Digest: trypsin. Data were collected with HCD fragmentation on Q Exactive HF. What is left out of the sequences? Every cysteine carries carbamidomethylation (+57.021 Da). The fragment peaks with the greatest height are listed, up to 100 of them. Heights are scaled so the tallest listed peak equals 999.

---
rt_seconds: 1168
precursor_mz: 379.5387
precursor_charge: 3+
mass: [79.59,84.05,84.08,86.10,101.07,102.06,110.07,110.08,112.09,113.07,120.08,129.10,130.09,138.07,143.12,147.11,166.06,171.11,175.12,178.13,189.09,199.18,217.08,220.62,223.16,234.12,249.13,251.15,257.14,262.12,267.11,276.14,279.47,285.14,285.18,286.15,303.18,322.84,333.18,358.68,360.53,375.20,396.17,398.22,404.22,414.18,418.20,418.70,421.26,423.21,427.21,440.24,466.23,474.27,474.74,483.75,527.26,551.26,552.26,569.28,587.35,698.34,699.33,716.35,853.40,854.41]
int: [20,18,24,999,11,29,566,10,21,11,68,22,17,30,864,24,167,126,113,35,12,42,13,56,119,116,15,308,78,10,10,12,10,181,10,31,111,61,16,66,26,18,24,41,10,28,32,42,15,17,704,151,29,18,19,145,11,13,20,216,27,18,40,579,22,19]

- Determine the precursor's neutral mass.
  Computed: 1135.594 Da. Method: (m/z − 1.00728) × 3.

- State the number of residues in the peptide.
  It contains 9 residues.

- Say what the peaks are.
  84.05 = Imm-E-H2O, 86.10 = Imm-L/I, 101.07 = Imm-Q, 102.06 = Imm-E, 110.07 = Imm-H, 112.09 = Imm-R-NH3, 120.08 = Imm-F, 143.12 = a2, 171.11 = b2, 175.12 = y1, 220.62 = y3 2+, 223.16 = internal-LH-CO, 251.15 = internal-LH, 267.11 = internal-EH, 276.14 = y4-H2O 2+, 285.14 = y6 3+, 286.15 = y2-NH3, 303.18 = y2, 322.84 = y7 3+, 358.68 = y5 2+, 396.17 = internal-HFE-H2O, 398.22 = internal-LHF, 414.18 = internal-HFE, 418.20 = y6-H2O 2+, 418.70 = y6-NH3 2+, 421.26 = b4, 423.21 = y3-NH3, 427.21 = y6 2+, 440.24 = y3, 474.74 = y7-H2O 2+, 483.75 = y7 2+, 552.26 = y4-NH3, 569.28 = y4, 698.34 = y5-H2O, 699.33 = y5-NH3, 716.35 = y5

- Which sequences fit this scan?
  GLLHFEHQR (99%)